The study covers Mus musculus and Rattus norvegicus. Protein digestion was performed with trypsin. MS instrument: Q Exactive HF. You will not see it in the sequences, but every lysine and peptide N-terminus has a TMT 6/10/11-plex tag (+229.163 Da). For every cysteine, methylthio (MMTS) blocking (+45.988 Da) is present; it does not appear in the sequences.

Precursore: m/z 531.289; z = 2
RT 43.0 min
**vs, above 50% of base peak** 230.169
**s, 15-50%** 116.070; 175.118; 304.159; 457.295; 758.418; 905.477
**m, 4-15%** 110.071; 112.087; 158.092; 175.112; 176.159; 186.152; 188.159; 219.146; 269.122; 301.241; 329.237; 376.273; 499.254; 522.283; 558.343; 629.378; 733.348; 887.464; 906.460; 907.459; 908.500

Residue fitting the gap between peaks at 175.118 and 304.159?
A residue mass of 129.043, that of glutamate (E), matches the observed gap of 129.041.

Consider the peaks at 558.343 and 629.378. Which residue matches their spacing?
Gap 71.035: alanine (A), residue mass 71.037.

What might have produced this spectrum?
1. VQTAEER (prob. 0.99)

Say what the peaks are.
ion	m/z
y1+	175.118
y2+	304.159
y6+	733.348
b1+	329.237
b2+	457.295
b3+	558.343
b4+	629.378
b5+	758.418
b6+	887.464
y1-NH3+	158.092
a1+	301.241
prec-H2O++	522.283
immonium R-NH3	112.087
intact tag	230.169